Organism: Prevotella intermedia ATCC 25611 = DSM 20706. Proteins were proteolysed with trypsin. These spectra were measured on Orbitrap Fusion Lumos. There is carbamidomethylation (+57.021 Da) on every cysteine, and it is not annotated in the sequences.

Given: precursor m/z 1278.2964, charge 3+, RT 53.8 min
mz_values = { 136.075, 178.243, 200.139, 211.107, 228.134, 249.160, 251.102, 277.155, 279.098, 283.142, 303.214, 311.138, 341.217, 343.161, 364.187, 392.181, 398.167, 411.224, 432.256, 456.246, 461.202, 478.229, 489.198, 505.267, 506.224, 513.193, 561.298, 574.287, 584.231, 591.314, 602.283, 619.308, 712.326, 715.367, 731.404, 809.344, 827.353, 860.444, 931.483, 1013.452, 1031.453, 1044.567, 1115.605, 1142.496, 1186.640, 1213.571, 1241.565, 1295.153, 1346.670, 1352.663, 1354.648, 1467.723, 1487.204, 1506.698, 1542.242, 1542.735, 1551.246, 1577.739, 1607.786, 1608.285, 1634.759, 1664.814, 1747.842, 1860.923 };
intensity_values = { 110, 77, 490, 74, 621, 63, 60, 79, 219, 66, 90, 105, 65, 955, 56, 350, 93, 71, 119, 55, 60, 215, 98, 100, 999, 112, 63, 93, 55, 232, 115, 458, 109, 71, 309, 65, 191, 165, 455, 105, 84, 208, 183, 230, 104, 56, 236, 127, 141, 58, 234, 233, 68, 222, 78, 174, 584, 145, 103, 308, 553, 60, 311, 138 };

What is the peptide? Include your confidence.
NIDYIIPANDDAKDSVEVILGACCAAIAEGLEERK 0.99

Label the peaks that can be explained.
506.22 b4 | 343.16 b3 | 228.13 b2 | 1551.25 y29(2+) | 1634.76 y15 | 200.14 a2 | 619.31 b5 | 931.48 y8 | 392.18 int. IDY | 1747.84 y16 | 731.40 y6 | 1608.29 y30(2+) isotope | 591.31 a5 | 1506.70 y13 | 279.10 int. DY | 478.23 a4 | 1044.57 y9 | 1115.61 y10 | 1542.74 b29-18(2+) | 860.44 y7 | 1577.74 y14 | 1346.67 y12 | 1860.92 y17 | 1295.15 y24(2+) | 432.26 y3 | 602.28 b5-17 | 513.19 int. PANDD | 136.08 imm. Y | 1186.64 y11 | 1607.79 y30(2+) | 505.27 int. IDYI | 489.20 b4-17 | 398.17 int. PAND | 303.21 y2 | 277.16 int. YI | 1542.24 y29-18(2+) | 211.11 b2-17 | 715.37 b6-17 | 561.30 y4 | 249.16 int. YI-28 | 251.10 int. DY-28 | 1352.66 y25(2+) | 584.23 int. PANDDA